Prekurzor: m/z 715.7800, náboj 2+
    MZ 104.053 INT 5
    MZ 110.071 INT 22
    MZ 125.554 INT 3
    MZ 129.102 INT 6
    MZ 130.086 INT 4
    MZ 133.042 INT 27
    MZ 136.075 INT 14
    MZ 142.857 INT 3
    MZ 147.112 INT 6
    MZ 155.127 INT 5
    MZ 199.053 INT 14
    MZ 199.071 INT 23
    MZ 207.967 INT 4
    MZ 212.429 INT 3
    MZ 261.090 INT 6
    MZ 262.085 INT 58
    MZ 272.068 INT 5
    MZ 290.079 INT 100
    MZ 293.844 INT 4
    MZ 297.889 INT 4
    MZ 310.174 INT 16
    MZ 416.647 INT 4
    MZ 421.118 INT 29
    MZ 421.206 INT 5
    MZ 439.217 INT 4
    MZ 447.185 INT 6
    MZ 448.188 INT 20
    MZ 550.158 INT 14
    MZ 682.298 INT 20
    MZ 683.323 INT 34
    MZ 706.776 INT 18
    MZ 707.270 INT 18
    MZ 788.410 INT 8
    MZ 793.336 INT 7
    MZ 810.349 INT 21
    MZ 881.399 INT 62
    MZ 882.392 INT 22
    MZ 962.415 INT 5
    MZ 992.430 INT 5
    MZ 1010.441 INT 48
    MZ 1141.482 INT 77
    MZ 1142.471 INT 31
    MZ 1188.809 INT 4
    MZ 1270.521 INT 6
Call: C[Carbamidomethyl]EMEAQNQ[Deamidated]EYK, low; or C[Carbamidomethyl]EMEAQN[Deamidated]QEYK, low
Protein's organism: Homo sapiens
Neutral mass: 1429.545 Da
What each peak is under the best match: b2+ at 290.079, y9+ at 1141.482, y7+ at 881.399, a2+ at 262.085, y8+ at 1010.441, b3+ at 421.118, a1+ at 133.042, y6+ at 810.349, y5+ at 682.298, precursor-NH3++ at 707.270, precursor-H2O++ at 706.776, y2+ at 310.174, b4+ at 550.158, Imm-Y at 136.075, y6-NH3+ at 793.336, int EM at 261.090, y10+ at 1270.521, y1+ at 147.112, y1-H2O+ at 129.102, Imm-M at 104.053, y8-H2O+ at 992.430, y3-H2O+ at 421.206, b2-H2O+ at 272.068, y3+ at 439.217, y1-NH3+ at 130.086

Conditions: Sample origin: Homo sapiens. Peptides were produced with trypsin as the protease. The experiment used HCD for fragmentation.